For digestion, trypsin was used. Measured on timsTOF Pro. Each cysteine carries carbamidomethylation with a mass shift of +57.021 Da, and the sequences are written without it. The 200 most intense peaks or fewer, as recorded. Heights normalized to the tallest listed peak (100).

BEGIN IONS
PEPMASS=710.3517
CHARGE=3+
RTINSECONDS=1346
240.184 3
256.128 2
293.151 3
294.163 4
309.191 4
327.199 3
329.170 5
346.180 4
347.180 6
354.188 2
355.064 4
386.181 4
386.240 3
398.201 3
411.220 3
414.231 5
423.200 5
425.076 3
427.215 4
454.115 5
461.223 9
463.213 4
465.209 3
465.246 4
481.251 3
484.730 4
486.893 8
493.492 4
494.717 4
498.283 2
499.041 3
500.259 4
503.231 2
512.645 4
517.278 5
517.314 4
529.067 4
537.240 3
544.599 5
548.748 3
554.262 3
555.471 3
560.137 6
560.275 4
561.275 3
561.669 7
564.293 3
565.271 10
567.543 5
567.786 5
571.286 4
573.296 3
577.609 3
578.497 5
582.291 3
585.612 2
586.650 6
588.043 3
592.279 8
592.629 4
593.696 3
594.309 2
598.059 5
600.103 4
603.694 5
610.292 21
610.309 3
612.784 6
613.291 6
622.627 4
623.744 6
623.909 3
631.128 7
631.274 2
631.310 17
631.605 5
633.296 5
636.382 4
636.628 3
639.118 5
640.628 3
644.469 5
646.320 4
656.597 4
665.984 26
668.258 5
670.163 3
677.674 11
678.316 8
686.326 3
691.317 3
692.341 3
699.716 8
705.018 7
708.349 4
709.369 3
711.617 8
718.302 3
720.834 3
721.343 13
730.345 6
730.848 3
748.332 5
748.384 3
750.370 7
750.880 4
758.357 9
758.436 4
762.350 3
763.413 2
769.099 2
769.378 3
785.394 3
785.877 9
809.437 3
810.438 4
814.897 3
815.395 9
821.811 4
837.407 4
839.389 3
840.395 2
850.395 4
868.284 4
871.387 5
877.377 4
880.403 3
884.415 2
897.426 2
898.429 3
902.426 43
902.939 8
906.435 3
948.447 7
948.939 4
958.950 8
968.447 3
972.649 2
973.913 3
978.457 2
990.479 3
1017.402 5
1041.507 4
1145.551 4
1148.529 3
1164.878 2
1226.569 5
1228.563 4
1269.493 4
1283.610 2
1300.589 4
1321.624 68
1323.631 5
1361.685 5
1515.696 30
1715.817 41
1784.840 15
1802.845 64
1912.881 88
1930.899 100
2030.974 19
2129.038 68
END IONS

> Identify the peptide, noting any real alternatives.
{"VVQSSLGHPQGAAEHAVDGNR": "very strong"}

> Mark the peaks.
ion	m/z
y3	346.180
y5	560.275
y6	631.310
y8	897.426
y9	968.447
y9^2	484.730
y11^2	548.748
y12^2	612.784
y13	1321.624
y15	1515.696
y15^2	758.357
y16^2	814.897
y17	1715.817
y18	1802.845
y19	1930.899
b3	327.199
b4	414.231
b10^2	517.278
b14	1361.685
b16^2	785.394
y7-18	750.370
y8-17	880.403
y14-18^2	720.834
y14-17^2	721.343
y18-18	1784.840
y19-18	1912.881
b3-18	309.191
a4	386.240
prec	2129.038
int HAVD	423.200
y5 13C	561.275
y12^2 13C	613.291

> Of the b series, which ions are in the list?
b3, b4, b10, b14 and b16.

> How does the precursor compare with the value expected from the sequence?
The theoretical value, m/z 710.3543, yields a relative error of -3.6 ppm.

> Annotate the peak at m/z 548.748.
m/z 548.748 is y11^2: the last 11 residues (GAAEHAVDGNR), charge 2+.